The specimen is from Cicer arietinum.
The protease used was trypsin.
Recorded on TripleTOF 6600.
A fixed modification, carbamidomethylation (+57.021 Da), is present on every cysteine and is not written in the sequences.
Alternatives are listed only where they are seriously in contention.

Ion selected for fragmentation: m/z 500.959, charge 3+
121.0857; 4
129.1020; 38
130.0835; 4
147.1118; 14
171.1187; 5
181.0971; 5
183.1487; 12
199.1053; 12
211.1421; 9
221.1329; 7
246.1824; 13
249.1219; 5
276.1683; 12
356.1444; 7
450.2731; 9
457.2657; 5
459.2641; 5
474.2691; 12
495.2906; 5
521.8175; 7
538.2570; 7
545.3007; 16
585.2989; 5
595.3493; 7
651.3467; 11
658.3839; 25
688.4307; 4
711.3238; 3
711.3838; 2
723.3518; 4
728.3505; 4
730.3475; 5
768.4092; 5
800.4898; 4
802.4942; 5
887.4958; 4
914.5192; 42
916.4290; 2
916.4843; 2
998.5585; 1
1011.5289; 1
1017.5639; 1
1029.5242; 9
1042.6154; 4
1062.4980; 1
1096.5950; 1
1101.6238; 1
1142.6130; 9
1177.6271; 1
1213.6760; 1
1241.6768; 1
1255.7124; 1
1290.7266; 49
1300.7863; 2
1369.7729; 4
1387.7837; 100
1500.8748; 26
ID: LPTFKPEESLLVK
Conf.: 99%
Other contenders: -
Modified residues: none
Chemical formula: C71H117N15O20
Share of listed intensity explained: 68%
Bonds covered: 10 of 12
Precursor neutral mass: 1499.855 Da
Residues whose order the peaks leave open: P6-E7, E8-S9
Annotation: y1-H2O at 129.1020, y1 at 147.1118, a2 at 183.1487, b2 at 211.1421, y2 at 246.1824, internal TF at 249.1219, internal PEE at 356.1444, b4 at 459.2641, internal PTFK at 474.2691, parent-NH3+++ at 495.2906, y9++ at 521.8175, y10++ at 595.3493, y6 at 688.4307, y8 at 914.5192, b9-H2O at 1011.5289, b9 at 1029.5242, y9 at 1042.6154, b10 at 1142.6130, b11 at 1255.7124, y11 at 1290.7266, y12-H2O at 1369.7729, y12 at 1387.7837, parent at 1500.8748